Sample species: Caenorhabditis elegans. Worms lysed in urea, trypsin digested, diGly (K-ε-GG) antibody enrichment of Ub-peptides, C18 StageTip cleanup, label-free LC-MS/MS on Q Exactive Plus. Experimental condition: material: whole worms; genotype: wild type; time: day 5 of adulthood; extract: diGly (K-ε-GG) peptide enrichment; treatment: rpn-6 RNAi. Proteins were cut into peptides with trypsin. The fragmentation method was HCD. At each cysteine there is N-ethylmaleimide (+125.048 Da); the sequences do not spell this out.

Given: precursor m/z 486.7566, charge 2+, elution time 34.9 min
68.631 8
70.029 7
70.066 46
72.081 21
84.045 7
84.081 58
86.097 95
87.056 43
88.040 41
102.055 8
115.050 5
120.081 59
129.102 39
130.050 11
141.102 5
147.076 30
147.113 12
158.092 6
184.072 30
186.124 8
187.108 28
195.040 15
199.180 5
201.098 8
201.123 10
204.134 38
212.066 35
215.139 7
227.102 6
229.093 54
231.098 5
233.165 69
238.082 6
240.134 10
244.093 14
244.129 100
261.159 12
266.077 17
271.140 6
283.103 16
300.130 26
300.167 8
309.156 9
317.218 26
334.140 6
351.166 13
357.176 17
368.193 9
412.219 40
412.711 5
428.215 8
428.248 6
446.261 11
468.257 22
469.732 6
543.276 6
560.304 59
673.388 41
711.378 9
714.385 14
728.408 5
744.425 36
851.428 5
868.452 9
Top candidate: NNAINELGK, highly likely, 90%
Molecular formula: C40H69N13O15
Error: -5.1 ppm
From protein: Uterine Lumin Expressed/locailized (ule-3, Q18947)
Stretches of unproven order: none
Peak labels:
147.113 → y1
204.134 → y2
317.218 → y3
446.261 → y4
560.304 → y5
673.388 → y6
744.425 → y7
229.093 → b2
300.130 → b3
129.102 → y1-H2O
186.124 → y2-H2O
187.108 → y2-NH3
428.248 → y4-H2O
543.276 → y5-NH3
212.066 → b2-NH3
283.103 → b3-NH3
87.056 → a1
201.098 → a2
357.176 → INE internal
428.215 → AINE internal
84.045 → Imm-E-H2O
84.081 → Imm-K-NH3
86.097 → Imm-L/I
102.055 → Imm-E